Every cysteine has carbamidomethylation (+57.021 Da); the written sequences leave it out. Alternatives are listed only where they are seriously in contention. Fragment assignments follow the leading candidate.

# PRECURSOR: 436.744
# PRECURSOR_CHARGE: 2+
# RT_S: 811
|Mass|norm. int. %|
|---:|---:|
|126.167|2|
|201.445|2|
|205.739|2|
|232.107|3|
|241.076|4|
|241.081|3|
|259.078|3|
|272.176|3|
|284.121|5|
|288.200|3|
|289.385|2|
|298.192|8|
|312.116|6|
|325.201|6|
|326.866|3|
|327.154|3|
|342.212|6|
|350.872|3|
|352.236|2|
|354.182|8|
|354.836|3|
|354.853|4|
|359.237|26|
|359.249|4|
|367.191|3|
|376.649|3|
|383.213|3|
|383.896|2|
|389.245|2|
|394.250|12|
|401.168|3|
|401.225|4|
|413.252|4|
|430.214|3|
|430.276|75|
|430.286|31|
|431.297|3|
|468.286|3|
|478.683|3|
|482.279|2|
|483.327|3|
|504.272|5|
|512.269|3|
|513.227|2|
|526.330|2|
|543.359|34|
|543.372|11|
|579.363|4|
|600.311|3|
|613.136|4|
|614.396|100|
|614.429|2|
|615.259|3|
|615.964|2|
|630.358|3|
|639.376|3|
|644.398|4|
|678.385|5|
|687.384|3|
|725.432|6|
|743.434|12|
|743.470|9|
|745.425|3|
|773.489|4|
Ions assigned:
  288.200 y2
  359.237 y3
  430.276 y4
  543.359 y5
  614.396 y6
  743.434 y7
  342.212 y3-NH3
  413.252 y4-NH3
  526.330 y5-NH3
  725.432 y7-H2O
  241.081 b2-H2O
  312.116 b3-H2O
Likeliest peptide: EEALAAIR (99%)
Modified residues: none
Share of listed intensity explained: 55%
Bond coverage: 6 of 7
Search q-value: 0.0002
Observed mass: 871.473 Da

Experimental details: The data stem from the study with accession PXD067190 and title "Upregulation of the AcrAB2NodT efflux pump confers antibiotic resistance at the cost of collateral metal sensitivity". This one is from Caulobacter vibrioides. Exponential cultures treated 1 h with 190 µM CuSO4, fixed in paraformaldehyde, lysed by cell disruption with SDS; FASP digestion; nanoElute C18 nano-LC on timsTOF Pro with PASEF acquisition. Sample details: material: whole cells (total protein fraction). Protease used: trypsin. The instrument in this experiment was timsTOF Pro.